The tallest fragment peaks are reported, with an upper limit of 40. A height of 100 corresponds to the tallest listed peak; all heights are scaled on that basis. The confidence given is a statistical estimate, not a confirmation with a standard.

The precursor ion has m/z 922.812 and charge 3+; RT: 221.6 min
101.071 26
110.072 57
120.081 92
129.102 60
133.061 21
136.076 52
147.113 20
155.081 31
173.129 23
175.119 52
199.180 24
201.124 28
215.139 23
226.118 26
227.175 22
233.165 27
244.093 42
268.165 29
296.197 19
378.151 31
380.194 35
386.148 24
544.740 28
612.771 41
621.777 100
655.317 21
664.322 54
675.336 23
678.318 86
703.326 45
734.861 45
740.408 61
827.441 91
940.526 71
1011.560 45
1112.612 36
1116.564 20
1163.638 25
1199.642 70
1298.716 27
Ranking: {"ELHWHPQC(+57.02)PGLLVSTALSGFTIFR": "99%"}
PTMs: carbamidomethylation on C8 | Calculated monoisotopic mass: 2765.4112 Da | Cleavages seen: 13 of 23 | Species: Homo sapiens | Residues whose order the peaks leave open: E1-H3, W4-H5, P6-C8, P9-G10, G19-F23
Peak labels: 175.12 y1; 740.41 y6; 827.44 y7; 940.53 y8; 1011.56 y9; 1112.61 y10; 1199.64 y11; 1298.72 y12; 380.19 b3; 703.33 b5; 544.74 b8++; 621.78 b10++; 678.32 b11++; 734.86 b12++; 612.77 b10-H2O++; 215.14 a2; 675.34 a5; 155.08 PG internal; 173.13 LS-CO internal; 199.18 LL-CO internal; 201.12 LS internal; 226.12 PQ internal; 227.18 LL internal; 268.17 PGL internal; 386.15 PQC(+57.02) internal; 101.07 imm(Q); 110.07 imm(H); 120.08 imm(F)

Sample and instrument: The analysed material came from Homo sapiens. The protease here was trypsin. Fragmented by HCD.